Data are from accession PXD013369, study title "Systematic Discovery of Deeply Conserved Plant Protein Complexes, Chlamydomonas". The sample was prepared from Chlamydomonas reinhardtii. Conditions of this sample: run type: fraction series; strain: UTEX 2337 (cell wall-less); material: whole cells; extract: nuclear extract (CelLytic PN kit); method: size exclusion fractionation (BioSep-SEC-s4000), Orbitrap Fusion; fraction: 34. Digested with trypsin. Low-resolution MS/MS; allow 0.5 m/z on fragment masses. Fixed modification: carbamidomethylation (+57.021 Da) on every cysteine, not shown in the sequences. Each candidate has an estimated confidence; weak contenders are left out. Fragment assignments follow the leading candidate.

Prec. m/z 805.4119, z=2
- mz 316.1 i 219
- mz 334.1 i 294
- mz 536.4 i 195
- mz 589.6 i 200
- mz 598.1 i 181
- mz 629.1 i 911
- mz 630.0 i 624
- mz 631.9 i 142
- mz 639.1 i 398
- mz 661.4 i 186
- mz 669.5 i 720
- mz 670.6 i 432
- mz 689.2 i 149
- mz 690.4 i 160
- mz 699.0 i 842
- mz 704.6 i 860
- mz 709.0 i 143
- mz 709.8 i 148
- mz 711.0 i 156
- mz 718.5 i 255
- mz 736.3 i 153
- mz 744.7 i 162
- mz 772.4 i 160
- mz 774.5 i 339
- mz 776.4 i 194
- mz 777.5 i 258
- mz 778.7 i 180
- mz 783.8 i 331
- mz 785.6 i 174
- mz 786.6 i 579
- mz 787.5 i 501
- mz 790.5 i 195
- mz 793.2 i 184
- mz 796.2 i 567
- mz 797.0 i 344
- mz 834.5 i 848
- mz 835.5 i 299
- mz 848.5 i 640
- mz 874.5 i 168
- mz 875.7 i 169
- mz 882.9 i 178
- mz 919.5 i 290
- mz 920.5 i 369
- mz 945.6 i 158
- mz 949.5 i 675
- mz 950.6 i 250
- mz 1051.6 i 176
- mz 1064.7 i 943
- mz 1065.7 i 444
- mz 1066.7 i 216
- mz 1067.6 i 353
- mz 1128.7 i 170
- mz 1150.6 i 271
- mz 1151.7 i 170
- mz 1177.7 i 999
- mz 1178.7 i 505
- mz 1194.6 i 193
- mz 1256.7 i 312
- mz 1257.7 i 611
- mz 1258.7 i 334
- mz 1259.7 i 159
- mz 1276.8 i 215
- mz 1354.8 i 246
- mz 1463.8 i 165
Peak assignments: y4+ 536.4; y6+ 777.5; y7+ 834.5; y8+ 949.5; y9+ 1064.7; y10+ 1177.7; y10++ 589.6; y11+ 1276.8; y11++ 639.1; y12++ 704.6; b3+ 334.1; b6+ 661.4; b7+ 776.4; b13+ 1463.8; b3-H2O+ 316.1; p-H2O++ 796.2; y7+ isotope 835.5; y8+ isotope 950.6; y9+ isotope 1065.7; y10+ isotope 1178.7
Leading candidate: TTMVLDDGQLNKFK, 99%
Precursor error: -5.5 ppm
Cleavages seen: 9 of 13
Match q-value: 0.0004
Organism: Chlamydomonas reinhardtii
Measured neutral mass: 1608.809 Da
Residues whose order the peaks leave open: Q9-L10, N11-F13